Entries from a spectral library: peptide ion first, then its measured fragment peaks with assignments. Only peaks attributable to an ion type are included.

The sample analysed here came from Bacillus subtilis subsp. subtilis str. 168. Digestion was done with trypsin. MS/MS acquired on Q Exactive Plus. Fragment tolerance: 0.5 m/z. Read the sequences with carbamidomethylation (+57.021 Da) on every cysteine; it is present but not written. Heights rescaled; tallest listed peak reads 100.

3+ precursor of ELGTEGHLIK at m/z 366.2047
129.0(3) "y1-18"
225.0(20) "b2-18"
279.6(12) "y8-18^3"
284.2(28) "y5^2"
339.8(49) "y6-18^2"
383.1(13) "b4-18"
399.4(5) "y7^2"
418.9(55) "y8-18^2 or b8^2"
427.8(100) "y8^2"
492.5(14) "y4-18"
567.3(1) "y5"
How sure: 99%

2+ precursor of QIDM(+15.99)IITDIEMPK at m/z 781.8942
244.2(31) "y2"
375.2(24) "y3"
486.3(15) "b4-18 or y4-18"
487.2(32) "b4-17 or y4-17"
504.4(24) "y4 or b4"
617.3(46) "y5 or b5"
732.3(29) "y6"
814.3(13) "b7-17"
833.4(100) "y7"
946.4(88) "y8 or b8"
1059.5(32) "y9"
1170.5(29) "b10-18"
1188.5(34) "b10"
1206.5(11) "y10"
1301.6(68) "b11-18"
1302.4(27) "b11-18 13C"
1319.4(89) "b11"
1321.5(65) "y11"
How sure: 99%

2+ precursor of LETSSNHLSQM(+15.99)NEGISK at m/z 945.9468
404.4(15) "y4"
533.3(11) "y5"
647.5(14) "y6"
731.1(20) "y13^2"
769.4(39) "b7"
774.6(20) "y14^2"
794.5(36) "y7"
825.0(90) "y15^2"
882.5(73) "b8"
969.5(15) "b9"
970.5(8) "b9 13C"
1009.5(100) "y9"
1010.5(22) "y9 13C"
1079.5(11) "b10-18"
1080.3(9) "b10-18 13C"
1097.7(13) "b10"
1122.4(49) "y10"
1123.5(15) "y10 13C"
1244.7(10) "b11"
1245.5(8) "b11 13C"
1259.5(32) "y11"
1639.8(9) "b15-18"
1640.9(10) "b15-17"
1657.7(40) "b15"
1658.8(19) "b15 13C"
How sure: 99%

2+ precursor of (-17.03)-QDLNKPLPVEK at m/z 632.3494
276.2(7) "y2"
405.8(3) "y7^2"
436.3(5) "b4-18"
454.3(9) "y4-18 or b4"
463.0(3) "y8^2"
472.3(55) "y4"
473.3(11) "y4 13C"
519.4(13) "y9^2"
564.4(5) "b5-18"
565.3(17) "b5-17"
566.4(6) "b5-17 13C"
582.3(4) "b5"
662.2(3) "b6-17"
679.4(2) "b6"
682.4(100) "y6"
683.5(26) "y6 13C"
775.4(7) "b7-17"
776.5(3) "b7-17 13C"
792.4(20) "b7"
810.5(15) "y7"
811.5(6) "y7 13C"
988.5(10) "b9"
989.6(6) "b9 13C"
1100.7(4) "b10-17"
1117.5(10) "b10"
1118.6(8) "b10 13C"
How sure: 99%

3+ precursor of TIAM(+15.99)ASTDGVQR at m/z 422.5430
175.1(38) "y1"
187.2(100) "a2"
201.7(10) "y3^2"
215.0(81) "b2"
296.3(30) "b6^2"
303.4(54) "y2"
459.3(72) "y4"
473.2(36) "b10-18^2"
How sure: 99%

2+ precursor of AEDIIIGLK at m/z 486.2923
173.2(9) "a2"
201.0(22) "b2"
260.2(2) "y2"
316.1(10) "b3"
317.2(12) "y3"
386.2(6) "y7^2"
401.2(6) "a4"
429.1(5) "b4"
430.4(12) "y4"
451.0(2) "y8^2"
524.2(2) "b5-18"
542.2(6) "b5"
543.4(20) "y5"
544.5(2) "y5 13C"
655.3(7) "b6"
656.4(13) "y6"
657.5(2) "y6 13C"
771.5(100) "y7"
772.6(16) "y7 13C"
825.5(5) "b8"
826.4(3) "b8 13C"
882.4(2) "y8-18"
How sure: 99%